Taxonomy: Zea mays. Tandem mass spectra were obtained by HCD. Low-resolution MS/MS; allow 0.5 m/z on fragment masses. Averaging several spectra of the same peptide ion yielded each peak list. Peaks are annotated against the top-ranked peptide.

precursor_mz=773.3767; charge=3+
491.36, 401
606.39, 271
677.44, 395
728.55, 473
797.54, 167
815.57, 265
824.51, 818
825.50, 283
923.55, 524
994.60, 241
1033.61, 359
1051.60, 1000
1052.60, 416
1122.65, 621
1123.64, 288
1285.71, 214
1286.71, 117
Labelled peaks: 491.36 -> y4; 606.39 -> y5; 677.44 -> y6; 824.51 -> y7; 923.55 -> y8; 994.60 -> y9; 1051.60 -> y10; 1122.65 -> y11; 1285.71 -> y12; 728.55 -> b8; 815.57 -> b9; 1033.61 -> b11; 797.54 -> b9-H2O; 825.50 -> y7 isotope; 1052.60 -> y10 isotope; 1123.64 -> y11 isotope; 1286.71 -> y12 isotope
Interpretation: [+42.0106]-AGKGSATLSM[+15.9949]AYAGAVFADAC[+57.0215]LK
Confidence: moderate, 70%
Lower-ranked matches: AGK[+42.0106]GSATLSM[+15.9949]AYAGAVFADAC[+57.0215]LK (very low, 30%)